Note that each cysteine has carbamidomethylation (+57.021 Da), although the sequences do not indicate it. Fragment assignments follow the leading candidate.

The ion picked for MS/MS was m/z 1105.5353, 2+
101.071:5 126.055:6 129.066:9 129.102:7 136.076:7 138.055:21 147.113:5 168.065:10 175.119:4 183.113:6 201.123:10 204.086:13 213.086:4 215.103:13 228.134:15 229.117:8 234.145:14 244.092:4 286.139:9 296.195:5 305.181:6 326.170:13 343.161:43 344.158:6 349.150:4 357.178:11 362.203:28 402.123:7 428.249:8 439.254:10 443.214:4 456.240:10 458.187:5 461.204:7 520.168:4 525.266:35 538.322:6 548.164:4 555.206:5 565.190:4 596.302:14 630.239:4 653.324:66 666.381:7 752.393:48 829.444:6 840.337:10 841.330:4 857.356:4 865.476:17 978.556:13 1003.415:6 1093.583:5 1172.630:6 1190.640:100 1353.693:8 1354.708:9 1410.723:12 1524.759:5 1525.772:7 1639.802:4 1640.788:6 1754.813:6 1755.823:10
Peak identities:
ion	m/z
y_12	1190.64
y_7	653.32
y_8	752.39
b_4	343.16
y_5	525.27
y_4	362.20
y_9	865.48
b_3	228.13
y_6	596.30
y_2	234.15
y_10	978.56
int(VD)	215.10
int(PDL)	326.17
y_14	1410.72
b_9-NH3	840.34
int(PDLI)	439.25
int(DI-CO)	201.12
y_17 isotope	1755.82
b_5	456.24
b_2	129.07
int(AVD)	286.14
y_13 isotope	1354.71
int(DI)	229.12
a_5	428.25
y_13	1353.69
y_15 isotope	1525.77
y_1-H2O	129.10
int(DDNG)	402.12
imm. Y	136.08
y_17	1754.81
int(PDLIV)	538.32
y_12-H2O	1172.63
y_3	305.18
a_2	101.07
y_1	147.11
y_11	1093.58
int(IDDN)	458.19
y_15	1524.76
y_16	1639.80
int(PD)	213.09
int(GAYG)	349.15
b_9	857.36
int(VDID)	443.21
Leading candidate: GAVDIDDNGYPDLIVGAYGASK
Conf.: 99%
Next best: none in contention
Molecular formula: C97H148N24O35
Calculated mass: 2209.0539 Da
Precursor error: +1.0 ppm
Share of listed intensity explained: 81%

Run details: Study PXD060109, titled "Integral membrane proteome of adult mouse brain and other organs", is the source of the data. The analysed material came from Mus musculus. Digestion enzyme: trypsin.